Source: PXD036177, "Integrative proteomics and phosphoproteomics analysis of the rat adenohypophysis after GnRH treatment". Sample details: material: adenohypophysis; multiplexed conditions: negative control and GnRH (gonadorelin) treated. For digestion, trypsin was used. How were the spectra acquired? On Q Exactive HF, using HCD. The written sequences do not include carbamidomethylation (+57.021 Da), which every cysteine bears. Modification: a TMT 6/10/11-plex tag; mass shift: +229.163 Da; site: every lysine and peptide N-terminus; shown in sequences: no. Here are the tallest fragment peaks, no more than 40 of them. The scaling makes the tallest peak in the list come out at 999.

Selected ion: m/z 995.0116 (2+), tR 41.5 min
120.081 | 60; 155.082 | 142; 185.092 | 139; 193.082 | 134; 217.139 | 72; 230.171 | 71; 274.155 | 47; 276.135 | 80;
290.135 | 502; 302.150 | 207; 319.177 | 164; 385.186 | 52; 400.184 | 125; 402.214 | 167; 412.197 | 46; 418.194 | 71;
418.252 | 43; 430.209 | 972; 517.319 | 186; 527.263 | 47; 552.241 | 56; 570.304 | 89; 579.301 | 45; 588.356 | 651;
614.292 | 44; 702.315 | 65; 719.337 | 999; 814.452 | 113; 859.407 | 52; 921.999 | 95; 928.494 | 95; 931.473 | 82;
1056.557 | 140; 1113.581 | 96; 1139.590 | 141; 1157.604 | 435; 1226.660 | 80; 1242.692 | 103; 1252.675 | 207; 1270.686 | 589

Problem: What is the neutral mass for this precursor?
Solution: 1988.009 Da, obtained as 2 × (m/z − 1.00728).

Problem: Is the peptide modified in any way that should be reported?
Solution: No modifications to list.

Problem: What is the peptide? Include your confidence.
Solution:
* STVAPENQTIPGFQPSS, probability 0.99

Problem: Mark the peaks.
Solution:
y2 +SS: 193.082
y3 +P: 290.135
y4 +Q: 418.194
y7 +PGF: 719.337
b2 +ST: 418.252
b3 +V: 517.319
b4 +A: 588.356
b6 +PE: 814.452
b7 +N: 928.494
b8 +Q: 1056.557
b9 +T: 1157.604
b10 +I: 1270.686
y4-H2O: 400.184
y7-NH3: 702.315
b9-H2O: 1139.590
b10-H2O: 1252.675
a10: 1242.692
internal-PG: 155.082
internal-PS: 185.092
internal-FQ: 276.135
internal-PGF: 302.150
internal-PGFQ: 430.209
internal-PGFQP: 527.263
internal-PGFQPS: 614.292
Imm-F: 120.081
intact tag: 230.171

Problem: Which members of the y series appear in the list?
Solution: y2, y3, y4 and y7.

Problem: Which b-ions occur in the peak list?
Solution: b2, b3, b4, b6, b7, b8, b9 and b10.